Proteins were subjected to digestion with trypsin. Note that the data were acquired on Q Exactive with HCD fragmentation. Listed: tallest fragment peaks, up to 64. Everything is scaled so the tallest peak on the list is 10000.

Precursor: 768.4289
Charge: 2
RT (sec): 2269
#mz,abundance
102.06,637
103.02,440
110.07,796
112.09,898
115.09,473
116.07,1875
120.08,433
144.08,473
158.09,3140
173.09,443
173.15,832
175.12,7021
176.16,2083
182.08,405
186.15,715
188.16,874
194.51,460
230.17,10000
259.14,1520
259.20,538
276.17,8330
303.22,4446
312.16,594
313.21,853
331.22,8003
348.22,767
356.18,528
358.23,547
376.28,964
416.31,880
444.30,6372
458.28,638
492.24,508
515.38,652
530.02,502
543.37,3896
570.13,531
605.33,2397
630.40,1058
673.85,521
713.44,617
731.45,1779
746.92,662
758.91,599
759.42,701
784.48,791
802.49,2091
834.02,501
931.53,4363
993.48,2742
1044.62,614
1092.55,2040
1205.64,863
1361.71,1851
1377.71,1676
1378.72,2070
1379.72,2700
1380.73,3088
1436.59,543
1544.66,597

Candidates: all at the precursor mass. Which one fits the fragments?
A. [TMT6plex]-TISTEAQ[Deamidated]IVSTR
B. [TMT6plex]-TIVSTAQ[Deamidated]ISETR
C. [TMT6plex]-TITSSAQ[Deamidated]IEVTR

B ([TMT6plex]-TIVSTAQ[Deamidated]ISETR). Matched b and y ions by option: 6 for A, 15 for B and 6 for C.

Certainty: 0.99
Peak labels: [(102.06, "Imm-E"), (112.09, "Imm-R-NH3"), (158.09, "y1-NH3"), (173.09, "int(TA)"), (175.12, "y1"), (230.17, "intact tag"), (259.14, "y2-NH3"), (276.17, "y2"), (303.22, "a1"), (331.22, "b1"), (416.31, "a2"), (444.30, "b2"), (492.24, "y4"), (515.38, "a3"), (543.37, "b3"), (605.33, "y5"), (630.40, "b4"), (713.44, "b5-H2O"), (731.45, "b5"), (784.48, "b6-H2O"), (802.49, "b6"), (931.53, "b7"), (993.48, "y9"), (1044.62, "b8"), (1092.55, "y10"), (1205.64, "y11")]